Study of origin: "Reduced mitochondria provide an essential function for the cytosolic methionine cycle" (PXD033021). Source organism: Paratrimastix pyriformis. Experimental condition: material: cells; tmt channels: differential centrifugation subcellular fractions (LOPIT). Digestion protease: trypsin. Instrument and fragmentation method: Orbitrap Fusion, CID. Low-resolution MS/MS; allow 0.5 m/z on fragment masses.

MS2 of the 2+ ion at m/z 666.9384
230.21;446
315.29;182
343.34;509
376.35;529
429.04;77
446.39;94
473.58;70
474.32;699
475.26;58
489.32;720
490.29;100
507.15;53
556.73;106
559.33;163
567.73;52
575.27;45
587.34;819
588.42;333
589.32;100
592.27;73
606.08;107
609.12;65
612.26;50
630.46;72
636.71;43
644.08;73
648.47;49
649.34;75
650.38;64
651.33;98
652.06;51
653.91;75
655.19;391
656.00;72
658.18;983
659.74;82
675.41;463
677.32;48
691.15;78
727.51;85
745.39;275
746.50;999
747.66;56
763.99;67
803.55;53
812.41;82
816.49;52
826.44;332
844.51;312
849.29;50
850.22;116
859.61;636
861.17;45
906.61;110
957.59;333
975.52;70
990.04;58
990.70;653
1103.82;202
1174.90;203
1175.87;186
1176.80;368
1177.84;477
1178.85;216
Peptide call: [TMT6plex]-LMLASVLK[TMT6plex], 0.99
Bond coverage: 7 of 7
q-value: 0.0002
From protein: Phospholipase A-2-activating protein (PAPYR_5636, A0ABQ8UKC3)
Residues: 743-750
Precursor neutral mass: 1331.862 Da
Residues whose order the peaks leave open: none
Peak labels:
315.29,a1
343.34,b1
376.35,y1
446.39,a2
474.32,b2
475.26,b2 M+1
489.32,y2
490.29,y2 M+1
559.33,a3
587.34,b3
588.42,y3
589.32,y3 M+1
630.46,a4
658.18,precursor-H2O++
675.41,y4
727.51,b5-H2O
745.39,b5
746.50,y5
747.66,y5 M+1
816.49,a6
844.51,b6
859.61,y6
957.59,b7
990.70,y7